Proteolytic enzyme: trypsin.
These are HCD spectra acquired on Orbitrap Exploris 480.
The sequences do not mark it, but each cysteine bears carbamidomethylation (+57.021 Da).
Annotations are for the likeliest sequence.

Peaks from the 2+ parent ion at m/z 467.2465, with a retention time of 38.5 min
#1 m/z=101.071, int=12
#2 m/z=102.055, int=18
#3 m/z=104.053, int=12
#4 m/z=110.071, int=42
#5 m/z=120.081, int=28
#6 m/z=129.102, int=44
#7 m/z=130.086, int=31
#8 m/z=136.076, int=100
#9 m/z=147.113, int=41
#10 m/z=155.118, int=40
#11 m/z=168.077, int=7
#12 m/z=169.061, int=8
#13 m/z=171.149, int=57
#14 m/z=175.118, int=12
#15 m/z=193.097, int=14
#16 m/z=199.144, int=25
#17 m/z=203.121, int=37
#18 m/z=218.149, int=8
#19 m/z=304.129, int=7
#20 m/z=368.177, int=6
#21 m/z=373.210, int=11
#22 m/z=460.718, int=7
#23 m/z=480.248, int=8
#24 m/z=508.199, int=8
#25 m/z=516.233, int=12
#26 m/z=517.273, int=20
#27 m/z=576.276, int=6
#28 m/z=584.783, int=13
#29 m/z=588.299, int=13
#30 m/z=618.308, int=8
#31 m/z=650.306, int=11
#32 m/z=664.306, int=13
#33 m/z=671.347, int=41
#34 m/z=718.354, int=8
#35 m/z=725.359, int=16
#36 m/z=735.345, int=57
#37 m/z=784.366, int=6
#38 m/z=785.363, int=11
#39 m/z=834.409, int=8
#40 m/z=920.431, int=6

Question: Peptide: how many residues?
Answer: Its length is 9 residues.

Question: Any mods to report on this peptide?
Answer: Yes. Modification entry: oxidation on M4.

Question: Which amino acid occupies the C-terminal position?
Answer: R = arginine.

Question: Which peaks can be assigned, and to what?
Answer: 102.055 -> imm(E) | 104.053 -> imm(M) | 171.149 -> a2 | 175.118 -> y1 | 199.144 -> b2 | 368.177 -> y7^2 | 517.273 -> y5 | 664.306 -> y6 | 671.347 -> y7-CH4SO | 735.345 -> y7 | 834.409 -> y8

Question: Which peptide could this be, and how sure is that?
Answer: VVAM(ox)GEGVR
Reliability: 99%

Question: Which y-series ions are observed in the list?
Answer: y1, y5, y6, y7 and y8.